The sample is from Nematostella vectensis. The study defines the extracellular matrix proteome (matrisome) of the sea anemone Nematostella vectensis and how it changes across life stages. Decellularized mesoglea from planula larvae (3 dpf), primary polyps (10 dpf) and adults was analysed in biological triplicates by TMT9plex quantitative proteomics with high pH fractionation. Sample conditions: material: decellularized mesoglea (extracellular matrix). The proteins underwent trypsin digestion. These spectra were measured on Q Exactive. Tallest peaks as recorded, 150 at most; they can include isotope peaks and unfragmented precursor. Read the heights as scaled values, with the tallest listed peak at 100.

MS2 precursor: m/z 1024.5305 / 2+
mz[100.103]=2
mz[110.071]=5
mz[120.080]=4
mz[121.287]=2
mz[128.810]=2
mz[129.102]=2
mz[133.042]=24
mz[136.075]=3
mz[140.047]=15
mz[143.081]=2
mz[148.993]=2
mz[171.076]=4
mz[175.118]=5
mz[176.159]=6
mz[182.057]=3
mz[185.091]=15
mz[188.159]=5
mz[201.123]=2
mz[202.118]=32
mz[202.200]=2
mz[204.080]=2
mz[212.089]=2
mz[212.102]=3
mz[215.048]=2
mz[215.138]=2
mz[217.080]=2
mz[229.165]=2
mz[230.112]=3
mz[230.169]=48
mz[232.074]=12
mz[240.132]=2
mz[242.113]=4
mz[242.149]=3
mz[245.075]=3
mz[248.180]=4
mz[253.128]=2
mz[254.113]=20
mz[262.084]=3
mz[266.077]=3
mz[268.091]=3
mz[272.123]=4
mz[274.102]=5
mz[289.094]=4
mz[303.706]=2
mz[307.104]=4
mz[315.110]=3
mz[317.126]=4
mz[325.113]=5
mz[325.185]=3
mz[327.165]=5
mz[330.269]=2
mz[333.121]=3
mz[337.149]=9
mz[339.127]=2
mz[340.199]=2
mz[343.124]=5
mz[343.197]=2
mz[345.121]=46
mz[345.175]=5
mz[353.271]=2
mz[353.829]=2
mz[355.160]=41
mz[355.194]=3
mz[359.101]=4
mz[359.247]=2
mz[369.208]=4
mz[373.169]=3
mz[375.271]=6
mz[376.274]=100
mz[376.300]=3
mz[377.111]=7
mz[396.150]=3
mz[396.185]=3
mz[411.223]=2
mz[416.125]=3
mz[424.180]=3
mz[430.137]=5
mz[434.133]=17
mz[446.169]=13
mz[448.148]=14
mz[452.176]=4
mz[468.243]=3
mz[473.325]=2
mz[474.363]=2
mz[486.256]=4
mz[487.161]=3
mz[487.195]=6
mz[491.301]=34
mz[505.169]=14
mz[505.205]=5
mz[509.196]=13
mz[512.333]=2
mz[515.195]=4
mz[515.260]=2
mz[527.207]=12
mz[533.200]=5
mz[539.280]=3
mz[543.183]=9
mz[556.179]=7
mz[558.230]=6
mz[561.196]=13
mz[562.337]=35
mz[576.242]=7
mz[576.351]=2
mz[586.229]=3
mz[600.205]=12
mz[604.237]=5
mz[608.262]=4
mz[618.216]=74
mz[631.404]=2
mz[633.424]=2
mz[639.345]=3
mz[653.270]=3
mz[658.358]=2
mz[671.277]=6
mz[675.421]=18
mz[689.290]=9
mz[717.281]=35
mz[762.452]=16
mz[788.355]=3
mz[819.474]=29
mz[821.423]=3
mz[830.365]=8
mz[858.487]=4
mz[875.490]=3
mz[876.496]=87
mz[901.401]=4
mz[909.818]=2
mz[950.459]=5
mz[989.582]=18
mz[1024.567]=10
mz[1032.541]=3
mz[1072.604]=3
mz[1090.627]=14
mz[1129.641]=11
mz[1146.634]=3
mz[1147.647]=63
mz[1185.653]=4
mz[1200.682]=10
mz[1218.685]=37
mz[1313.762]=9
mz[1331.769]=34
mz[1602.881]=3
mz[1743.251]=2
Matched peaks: y1 376.274; y2 491.301; y3 562.337; y4 675.421; y5 762.452; y6 819.474; y7 876.496; y8 989.582; y9 1090.627; y10 1147.647; y11 1218.685; y12 1331.769; y15 1602.881; b2 185.091; b3 345.121; b4 446.169; b5 561.196; b6 618.216; b7 717.281; b8 830.365; b9 901.401; y1-NH3 359.247; y7-H2O 858.487; y10-H2O 1129.641; y11-H2O 1200.682; y12-H2O 1313.762; b5-H2O 543.183; b6-H2O 600.205; a3 317.126; a5 533.200; a7 689.290; internal SL 201.123; internal AC(cam)-CO 204.080; internal AGT-H2O 212.102; internal TL 215.138; internal TD 217.080; internal AGT 230.112; internal AC(cam) 232.074; internal LAG 242.149; internal C(cam)T 262.084; internal DGV 272.123; internal TDG 274.102; internal AC(cam)T-H2O 315.110; internal AC(cam)T 333.121; internal LAGT 343.197; internal C(cam)TD-H2O 359.101; internal TDGV 373.169; internal C(cam)TD 377.111; internal C(cam)TDG 434.133; internal AC(cam)TD 448.148; immonium C(cam) 133.042; cleaved tag 230.169
Putative IDs:
#1 (ac)-AAC(cam)TDGVLAGTLGGSLADK(tmt) 0.99
Elemental formula: C83[13C]4H147N22[15N]O31S
Mass error: +0.3 ppm
Backbone bonds with an ion: 17 of 18
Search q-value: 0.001
Source protein: SUMO-activating enzyme subunit (NEMVEDRAFT_v1g161397, A7RPW5)
Order not shown by the fragments: A1-A2